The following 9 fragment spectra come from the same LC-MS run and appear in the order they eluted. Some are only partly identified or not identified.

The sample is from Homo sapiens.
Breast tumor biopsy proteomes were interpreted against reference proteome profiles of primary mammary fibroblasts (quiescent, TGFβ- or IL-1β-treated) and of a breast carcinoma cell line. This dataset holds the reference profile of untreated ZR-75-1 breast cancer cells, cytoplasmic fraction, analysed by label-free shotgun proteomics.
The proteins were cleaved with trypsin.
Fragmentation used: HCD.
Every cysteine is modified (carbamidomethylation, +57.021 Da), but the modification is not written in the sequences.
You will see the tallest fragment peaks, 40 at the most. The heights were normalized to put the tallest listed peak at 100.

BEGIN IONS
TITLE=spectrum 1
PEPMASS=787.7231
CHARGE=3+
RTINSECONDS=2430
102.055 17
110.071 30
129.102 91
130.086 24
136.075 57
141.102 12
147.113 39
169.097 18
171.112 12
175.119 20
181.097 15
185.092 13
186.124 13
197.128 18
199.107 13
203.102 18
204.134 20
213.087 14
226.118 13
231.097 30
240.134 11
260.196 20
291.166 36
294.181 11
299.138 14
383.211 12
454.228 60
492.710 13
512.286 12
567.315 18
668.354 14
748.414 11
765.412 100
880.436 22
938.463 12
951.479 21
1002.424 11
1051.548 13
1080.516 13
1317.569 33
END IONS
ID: VNKTHSVN(+0.98)GITEEADPTIYSGK
Reliability: 90%
Other contenders: VN(+0.98)KTHSVNGITEEADPTIYSGK 10%
Formula: C101H161N27O38
Taxon: Homo sapiens
Annotation, taking the likeliest candidate: 765.412 (y7), 129.102 (y1-18), 454.228 (y4), 136.075 (immonium Y), 147.113 (y1), 291.166 (y3), 231.097 (int(TE)), 110.071 (immonium H), 130.086 (y1-17), 880.436 (y8), 951.479 (y9), 204.134 (y2), 567.315 (y5), 203.102 (int(TE-28)), 102.055 (immonium E), 181.097 (int(PT-18)), 213.087 (int(DP)), 668.354 (y6), 185.092 (int(DP-28)), 199.107 (int(PT)), 1051.548 (b10), 1080.516 (y10), 186.124 (a2), 383.211 (y7^2+), 171.112 (int(GI)), 938.463 (b9), 748.414 (b7-18)

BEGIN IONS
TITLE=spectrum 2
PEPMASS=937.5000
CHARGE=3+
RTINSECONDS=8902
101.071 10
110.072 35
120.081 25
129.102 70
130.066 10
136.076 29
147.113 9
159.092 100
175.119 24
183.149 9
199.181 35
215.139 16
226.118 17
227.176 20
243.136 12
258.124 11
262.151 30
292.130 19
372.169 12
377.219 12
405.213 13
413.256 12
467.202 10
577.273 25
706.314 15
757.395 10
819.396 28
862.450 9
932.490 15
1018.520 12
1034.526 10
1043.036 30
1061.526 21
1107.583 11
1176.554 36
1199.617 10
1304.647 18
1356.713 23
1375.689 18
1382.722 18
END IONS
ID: LLWANKPDKLQQAKDEILEWESR
Reliability: 99%
Other contenders: none close
Formula: C127H200N34O38
Taxon: Homo sapiens
Annotation: 159.092 (immonium W), 1176.554 (y9), 199.181 (a2), 262.151 (y2), 1043.036 (y17^2+), 819.396 (y6), 577.273 (y4), 175.119 (y1), 1061.526 (y8), 227.176 (b2), 1304.647 (y10), 1375.689 (y11), 215.139 (int(EI-28)), 932.490 (y7), 706.314 (y5), 413.256 (b3), 243.136 (int(EI)), 372.169 (int(WAN)), 258.124 (int(WA)), 101.071 (immonium Q), 1199.617 (y20^2+), 1034.526 (y17-17^2+)

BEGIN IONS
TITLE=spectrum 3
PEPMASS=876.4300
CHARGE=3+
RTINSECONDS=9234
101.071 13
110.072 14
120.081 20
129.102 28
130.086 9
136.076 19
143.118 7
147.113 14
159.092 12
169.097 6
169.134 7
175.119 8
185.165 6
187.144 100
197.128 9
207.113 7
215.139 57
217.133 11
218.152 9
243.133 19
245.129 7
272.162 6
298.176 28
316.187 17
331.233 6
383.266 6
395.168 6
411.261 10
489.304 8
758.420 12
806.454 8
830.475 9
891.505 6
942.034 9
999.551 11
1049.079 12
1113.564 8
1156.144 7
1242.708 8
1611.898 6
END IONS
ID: LEAPFTQDDTLGLENSHPVWTQK picked at isotope +1
Reliability: 50%
Other contenders: none close
Annotation: 215.139 (a2), 129.102 (y1-18), 120.081 (immonium F), 243.133 (b2), 110.072 (immonium H), 147.113 (y1), 101.071 (immonium Q), 159.092 (immonium W), 758.420 (y6), 130.086 (y1-17), 272.162 (int(TLG))

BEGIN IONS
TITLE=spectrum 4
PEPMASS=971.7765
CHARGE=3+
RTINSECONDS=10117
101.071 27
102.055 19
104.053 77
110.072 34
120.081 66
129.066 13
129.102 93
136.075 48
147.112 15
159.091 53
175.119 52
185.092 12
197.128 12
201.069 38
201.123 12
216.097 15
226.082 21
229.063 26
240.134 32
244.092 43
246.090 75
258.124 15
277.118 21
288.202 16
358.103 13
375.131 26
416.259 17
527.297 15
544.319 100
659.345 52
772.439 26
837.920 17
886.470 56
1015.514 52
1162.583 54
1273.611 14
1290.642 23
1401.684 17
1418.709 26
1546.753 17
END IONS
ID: MNESDAWFEEKQQQFENLDQQLR
Reliability: 99%
Other contenders: none close
Formula: C125H185N35O44S
Taxon: Homo sapiens
Annotation: 544.319 (y4), 104.053 (immonium M), 246.090 (b2), 120.081 (immonium F), 886.470 (y7), 1162.583 (y9), 159.091 (immonium W), 175.119 (y1), 1015.514 (y8), 659.345 (y5), 244.092 (int(NE)), 101.071 (immonium Q), 229.063 (b2-17), 1418.709 (y11), 375.131 (b3), 1290.642 (y10), 277.118 (int(FE)), 226.082 (int(NE-18)), 102.055 (immonium E), 416.259 (y3), 1546.753 (y12), 1401.684 (y11-17), 288.202 (y2), 216.097 (int(NE-28)), 258.124 (int(AW)), 527.297 (y4-17), 1273.611 (y10-17), 358.103 (b3-17)

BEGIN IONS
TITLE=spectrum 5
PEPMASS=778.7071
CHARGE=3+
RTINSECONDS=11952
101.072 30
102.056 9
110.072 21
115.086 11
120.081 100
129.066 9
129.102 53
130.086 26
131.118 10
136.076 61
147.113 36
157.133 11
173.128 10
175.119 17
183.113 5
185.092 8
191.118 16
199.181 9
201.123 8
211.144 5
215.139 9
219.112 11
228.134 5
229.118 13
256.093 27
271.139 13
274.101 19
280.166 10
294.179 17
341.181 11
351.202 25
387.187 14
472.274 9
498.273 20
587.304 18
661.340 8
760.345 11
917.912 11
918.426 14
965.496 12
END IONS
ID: LN(+0.98)SAIIYDRDFSYNYFGFK
Reliability: 85%
Other contenders: none close
Formula: C111H152N24O32
Taxon: Homo sapiens
Annotation: 120.081 (immonium F), 136.076 (immonium Y), 129.102 (y1-18), 147.113 (y1), 256.093 (int(N(+0.98)SA-18)), 130.086 (y1-17), 351.202 (y3), 498.273 (y4), 274.101 (int(N(+0.98)SA)), 294.179 (y2), 387.187 (b4), 229.118 (b2), 917.912 (y14^2+), 661.340 (y5), 201.123 (a2)

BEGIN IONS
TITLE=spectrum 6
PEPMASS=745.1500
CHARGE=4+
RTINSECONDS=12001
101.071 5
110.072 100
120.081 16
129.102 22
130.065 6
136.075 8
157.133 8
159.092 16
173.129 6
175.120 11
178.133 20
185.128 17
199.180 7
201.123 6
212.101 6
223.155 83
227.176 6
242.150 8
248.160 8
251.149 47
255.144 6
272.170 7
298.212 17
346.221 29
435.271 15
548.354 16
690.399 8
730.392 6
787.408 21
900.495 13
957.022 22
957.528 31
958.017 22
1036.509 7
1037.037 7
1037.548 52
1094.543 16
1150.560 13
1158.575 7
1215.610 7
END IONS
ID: HILAILQ(+0.98)DCPSLRPPIDHLCELLPR
Reliability: 80%
Other contenders: HILAILQDCPSLRPPIDHLCELLPR picked at isotope +1 20%
Taxon: Homo sapiens
Annotation, taking the likeliest candidate: 110.072 (immonium H), 223.155 (a2), 1037.548 (y8), 251.149 (b2), 957.528 (y16^2+ 13C), 346.221 (b3-18), 957.022 (y16^2+), 787.408 (y6), 185.128 (int(LA)), 298.212 (int(ILA)), 548.354 (b5), 1094.543 (y18^2+), 435.271 (b4), 900.495 (y7), 1150.560 (y19-17^2+), 175.120 (y1), 157.133 (int(LA-28)), 1037.037 (y17^2+), 199.180 (int(IL-28)), 1215.610 (y20^2+), 272.170 (y2), 201.123 (int(SL)), 730.392 (y12^2+), 227.176 (int(IL)), 173.129 (int(SL-28)), 255.144 (y2-17)

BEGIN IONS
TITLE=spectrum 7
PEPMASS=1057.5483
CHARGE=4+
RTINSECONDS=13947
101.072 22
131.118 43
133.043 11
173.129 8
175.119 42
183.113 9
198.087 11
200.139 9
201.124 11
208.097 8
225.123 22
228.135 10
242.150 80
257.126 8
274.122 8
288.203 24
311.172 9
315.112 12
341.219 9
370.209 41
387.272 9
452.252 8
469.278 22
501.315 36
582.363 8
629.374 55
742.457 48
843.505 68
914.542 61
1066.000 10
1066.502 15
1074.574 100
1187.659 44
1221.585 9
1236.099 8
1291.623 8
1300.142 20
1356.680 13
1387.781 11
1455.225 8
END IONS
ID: LQQVLQMESHIQSTSDRIQFNDLQSLLCATLQNVLR
Reliability: 90%
Other contenders: none close
Formula: C180H300N54O59S2
Taxon: Homo sapiens
Annotation: 1074.574 (y9), 242.150 (b2), 843.505 (y7), 914.542 (y8), 629.374 (y5), 742.457 (y6), 1187.659 (y10), 175.119 (y1), 370.209 (b3), 501.315 (y4), 288.203 (y2), 101.072 (immonium Q), 469.278 (b4), 225.123 (b2-17), 1300.142 (b22^2+), 1356.680 (b23^2+), 1387.781 (y12), 133.043 (immonium C(cam)), 201.124 (int(SL)), 228.135 (int(QV)), 200.139 (int(QV-28)), 387.272 (y3), 183.113 (int(SL-18)), 341.219 (int(QVL)), 1455.225 (b25-18^2+), 1291.623 (b22-17^2+), 274.122 (int(LC)), 257.126 (int(QQ)), 582.363 (b5), 173.129 (int(SL-28)), 452.252 (b4-17)

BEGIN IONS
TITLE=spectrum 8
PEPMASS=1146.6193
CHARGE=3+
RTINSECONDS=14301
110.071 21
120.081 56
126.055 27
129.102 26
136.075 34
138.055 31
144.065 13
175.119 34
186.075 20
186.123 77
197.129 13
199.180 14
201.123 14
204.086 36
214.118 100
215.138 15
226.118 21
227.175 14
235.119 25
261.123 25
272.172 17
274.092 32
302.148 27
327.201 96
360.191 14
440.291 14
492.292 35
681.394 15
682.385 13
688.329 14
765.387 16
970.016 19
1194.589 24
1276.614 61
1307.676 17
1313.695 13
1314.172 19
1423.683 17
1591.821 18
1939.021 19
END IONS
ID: NVLITSALPYVNNVPHLGNIIGCVLSADVFAR picked at isotope +1
Reliability: 60%
Other contenders: NVLITSALPYVN(+0.98)NVPHLGNIIGCVLSADVFAR 15%; NVLITSALPYVNN(+0.98)VPHLGNIIGCVLSADVFAR 15%
Taxon: Homo sapiens
Annotation, taking the likeliest candidate: 214.118 (b2), 327.201 (b3), 186.123 (a2), 120.081 (immonium F), 492.292 (y4), 175.119 (y1), 136.075 (immonium Y), 261.123 (int(PY)), 235.119 (int(PH)), 1194.589 (y11), 110.071 (immonium H), 970.016 (y18^2+), 1939.021 (y18), 1591.821 (y15), 1307.676 (y12), 765.387 (y7), 681.394 (b7-18), 215.138 (int(IT)), 227.175 (int(LI)), 440.291 (b4), 199.180 (int(LI-28)), 360.191 (int(PYV)), 201.123 (int(LS)), 197.129 (int(VP))

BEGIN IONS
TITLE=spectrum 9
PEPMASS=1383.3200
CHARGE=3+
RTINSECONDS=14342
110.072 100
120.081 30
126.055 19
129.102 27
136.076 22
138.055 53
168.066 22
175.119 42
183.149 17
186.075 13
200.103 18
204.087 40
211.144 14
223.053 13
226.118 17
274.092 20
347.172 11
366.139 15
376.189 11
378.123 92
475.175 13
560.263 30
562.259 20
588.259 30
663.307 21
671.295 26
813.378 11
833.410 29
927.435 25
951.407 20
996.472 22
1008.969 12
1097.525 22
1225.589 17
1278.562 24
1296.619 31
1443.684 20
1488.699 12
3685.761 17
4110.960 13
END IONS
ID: CPHPLTFDVNNPLHLDYVMAAAN(+0.98)LFAQTYGLTGSQDR
Reliability: 35%
Other contenders: CPHPLTFDVN(+0.98)NPLHLDYVMAAANLFAQTYGLTGSQDR 25%; CPHPLTFDVNN(+0.98)PLHLDYVMAAANLFAQTYGLTGSQDR 15%; CPHPLTFDVNNPLHLDYVMAAANLFAQTYGLTGSQDR picked at isotope +1 15%
Taxon: Homo sapiens
Annotation, taking the likeliest candidate: 110.072 (immonium H), 175.119 (y1), 1296.619 (y12), 120.081 (immonium F), 833.410 (y8), 927.435 (b16-17^2+), 1278.562 (b11-17), 1097.525 (y10), 136.076 (immonium Y), 996.472 (y9), 663.307 (y6), 562.259 (y5), 1443.684 (y13), 200.103 (int(AQ)), 183.149 (int(PL-28)), 1225.589 (y11), 211.144 (int(PL)), 1008.969 (b17-17^2+), 1488.699 (b13-17), 376.189 (int(N(+0.98)LF)), 347.172 (int(FAQ)), 813.378 (b14-17^2+)